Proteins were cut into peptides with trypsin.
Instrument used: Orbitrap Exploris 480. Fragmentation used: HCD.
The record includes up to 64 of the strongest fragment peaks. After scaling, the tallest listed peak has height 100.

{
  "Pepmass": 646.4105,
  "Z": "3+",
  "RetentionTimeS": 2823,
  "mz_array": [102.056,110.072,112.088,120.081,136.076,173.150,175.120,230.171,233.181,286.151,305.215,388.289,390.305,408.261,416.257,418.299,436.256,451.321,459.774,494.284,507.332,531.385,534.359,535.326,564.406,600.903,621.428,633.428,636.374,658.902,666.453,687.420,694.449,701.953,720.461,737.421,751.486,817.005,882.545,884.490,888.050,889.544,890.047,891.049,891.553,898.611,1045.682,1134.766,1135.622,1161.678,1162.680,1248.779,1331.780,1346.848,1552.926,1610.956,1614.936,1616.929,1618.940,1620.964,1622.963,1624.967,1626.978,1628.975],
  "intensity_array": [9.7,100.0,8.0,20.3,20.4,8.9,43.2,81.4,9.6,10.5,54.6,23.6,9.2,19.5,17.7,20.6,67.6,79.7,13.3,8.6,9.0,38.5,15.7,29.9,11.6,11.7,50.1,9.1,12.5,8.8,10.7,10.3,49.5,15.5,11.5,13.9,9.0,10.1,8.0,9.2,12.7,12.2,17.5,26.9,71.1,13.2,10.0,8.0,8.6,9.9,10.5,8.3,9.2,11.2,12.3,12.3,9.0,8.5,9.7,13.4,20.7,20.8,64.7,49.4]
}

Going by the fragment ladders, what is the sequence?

With m/z 646.4105 and charge 3+, the precursor has a neutral mass of 1936.210 Da.

The y ladder begins at 19.018 (water plus a proton) and is read from the C-terminus:
y1 451.321: +432.303 = K(+304.21)
y2 564.406: +113.085 = L/I
y3 621.428: +57.022 = G
Between the last y ion and the whole peptide (MH+): 1315.79 = an unread stretch

Start at 1.007 (a proton) and follow the b series from the N-terminus:
b1 436.256: +435.249 = M with the terminal +304.21
b2 535.326: +99.070 = V
b3 636.374: +101.048 = T
b4 737.421: +101.047 = T
b5 884.490: +147.069 = F

Joining the ladders at b 884.490 and y 621.428: 432.31 = K(+304.21)

Answer: the peptide is [TMTpro]-MVTTFK[TMTpro]GIK[TMTpro], with calculated mass 1936.200 Da. The mass differences alone cannot distinguish L from I.

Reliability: high, 99%
Marked peaks:
m/z 451.321: y1
m/z 436.256: b1
m/z 305.215: whole tag
m/z 621.428: y3
m/z 535.326: b2
m/z 120.081: imm(F)
m/z 408.261: a1
m/z 701.953: y7++
m/z 737.421: b4
m/z 636.374: b3
m/z 600.903: y5++
m/z 564.406: y2
m/z 884.490: b5
m/z 751.486: y8++
m/z 507.332: a2
m/z 658.902: b6++